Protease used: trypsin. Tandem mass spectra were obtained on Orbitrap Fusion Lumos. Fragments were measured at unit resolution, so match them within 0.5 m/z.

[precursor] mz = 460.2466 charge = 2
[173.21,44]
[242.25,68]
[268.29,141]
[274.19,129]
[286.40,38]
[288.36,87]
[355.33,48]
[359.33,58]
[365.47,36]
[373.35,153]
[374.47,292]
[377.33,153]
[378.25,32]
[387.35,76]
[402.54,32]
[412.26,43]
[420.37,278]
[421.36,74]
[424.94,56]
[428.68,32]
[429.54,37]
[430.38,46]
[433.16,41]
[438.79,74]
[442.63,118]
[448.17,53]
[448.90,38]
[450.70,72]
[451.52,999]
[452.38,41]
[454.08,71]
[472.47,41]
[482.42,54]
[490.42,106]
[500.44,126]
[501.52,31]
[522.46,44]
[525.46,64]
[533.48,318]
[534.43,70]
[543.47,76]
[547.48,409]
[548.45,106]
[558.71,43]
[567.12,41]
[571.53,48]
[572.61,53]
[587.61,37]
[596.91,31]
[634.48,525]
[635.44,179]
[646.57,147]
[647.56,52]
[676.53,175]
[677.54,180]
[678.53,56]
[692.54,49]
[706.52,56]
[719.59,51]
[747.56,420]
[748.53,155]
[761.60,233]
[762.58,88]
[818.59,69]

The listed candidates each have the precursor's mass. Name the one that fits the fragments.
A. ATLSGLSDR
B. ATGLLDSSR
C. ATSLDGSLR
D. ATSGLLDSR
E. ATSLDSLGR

Candidate A, ATLSGLSDR.

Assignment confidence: confident, 99%
Ions assigned: 173.21 is b2, 268.29 is b3-H2O, 274.19 is y5^2, 286.40 is b3, 355.33 is b4-H2O, 359.33 is y3-H2O, 373.35 is b4, 374.47 is y7^2, 377.33 is y3, 378.25 is y3 isotope, 430.38 is b5, 451.52 is p-H2O^2, 472.47 is y4-H2O, 490.42 is y4, 525.46 is b6-H2O, 543.47 is b6, 547.48 is y5, 548.45 is y5 isotope, 634.48 is y6, 635.44 is y6 isotope, 747.56 is y7, 748.53 is y7 isotope